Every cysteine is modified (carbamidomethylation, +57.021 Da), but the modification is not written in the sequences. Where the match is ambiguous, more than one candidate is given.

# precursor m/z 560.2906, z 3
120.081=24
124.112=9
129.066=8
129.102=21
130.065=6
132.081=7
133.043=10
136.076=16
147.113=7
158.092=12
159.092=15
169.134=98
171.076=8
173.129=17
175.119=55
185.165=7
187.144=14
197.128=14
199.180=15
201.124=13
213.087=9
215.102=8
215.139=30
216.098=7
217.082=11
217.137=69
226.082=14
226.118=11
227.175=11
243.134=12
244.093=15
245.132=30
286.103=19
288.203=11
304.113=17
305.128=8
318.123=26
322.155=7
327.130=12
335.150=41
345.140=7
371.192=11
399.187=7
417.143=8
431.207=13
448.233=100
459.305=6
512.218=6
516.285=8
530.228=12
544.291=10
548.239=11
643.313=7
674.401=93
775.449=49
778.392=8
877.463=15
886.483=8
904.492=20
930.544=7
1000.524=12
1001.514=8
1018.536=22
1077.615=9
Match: LMTDSINETILLCR
Probability correct: 0.99
Modified residues: only the fixed ones
Calculated monoisotopic mass: 1677.8430 Da
Precursor error: +4.2 ppm
Matched intensity: 69%
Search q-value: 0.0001
Protein match: Asparagine--tRNA ligase, cytoplasmic (nars1, A0A8C4DRE7)
Observed mass: 1677.850 Da
Order taken from the database: L1-M2, T3-S5
Annotated peaks: 133.043 Imm-C(cam); 158.092 y1-NH3; 173.129 int(SI-CO); 175.119 y1; 187.144 int(TI-CO); 197.128 int(TI-H2O); 199.180 int(IL-CO); 201.124 int(SI); 215.139 int(TI); 216.098 int(NE-CO); 217.082 int(TD); 217.137 a2; 226.082 int(NE-H2O); 227.175 int(IL); 244.093 int(NE); 245.132 b2; 286.103 int(TDS-H2O); 304.113 int(TDS); 318.123 y2-NH3; 327.130 int(NET-H2O); 335.150 y2; 345.140 int(NET); 431.207 y3-NH3; 448.233 y3; 530.228 b5-H2O; 544.291 y4-NH3; 548.239 b5; 643.313 b6-H2O; 674.401 y5; 775.449 y6; 886.483 y7-H2O; 904.492 y7; 1000.524 y8-H2O; 1001.514 y8-NH3; 1018.536 y8

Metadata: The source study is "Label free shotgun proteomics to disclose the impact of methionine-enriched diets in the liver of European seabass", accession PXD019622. The sample comes from Dicentrarchus labrax. Recorded for this sample: material: liver; time: 85 days of feeding. Digestion: trypsin. MS/MS acquired on Q Exactive.